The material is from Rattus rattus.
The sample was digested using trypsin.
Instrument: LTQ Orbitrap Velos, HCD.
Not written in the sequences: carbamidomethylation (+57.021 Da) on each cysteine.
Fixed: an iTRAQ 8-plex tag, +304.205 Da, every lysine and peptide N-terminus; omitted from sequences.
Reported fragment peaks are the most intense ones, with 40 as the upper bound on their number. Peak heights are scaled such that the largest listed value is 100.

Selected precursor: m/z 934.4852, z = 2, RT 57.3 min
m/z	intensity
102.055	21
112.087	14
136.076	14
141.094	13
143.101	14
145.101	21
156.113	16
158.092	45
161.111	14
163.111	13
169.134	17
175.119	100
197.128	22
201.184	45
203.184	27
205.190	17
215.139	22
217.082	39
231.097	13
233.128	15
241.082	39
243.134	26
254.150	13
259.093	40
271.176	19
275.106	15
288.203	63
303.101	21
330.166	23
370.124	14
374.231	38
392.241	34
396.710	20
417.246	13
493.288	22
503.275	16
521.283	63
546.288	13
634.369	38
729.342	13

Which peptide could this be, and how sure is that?
SELVAM(ox)LEEEELR
Posterior probability: 0.99
Other possibilities: none in contention

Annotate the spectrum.
102.055,imm E
112.087,imm R-NH3
158.092,y1-NH3
175.119,y1
215.139,internal EL-CO
231.097,internal EE-CO
241.082,internal EE-H2O
243.134,internal EL
259.093,internal EE
271.176,y2-NH3
288.203,y2
392.241,b1
417.246,y3
493.288,a2
503.275,b2-H2O
521.283,b2
546.288,y4
634.369,b3

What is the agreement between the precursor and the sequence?
Compared with the calculated m/z (934.4849), the error amounts to +0.4 ppm.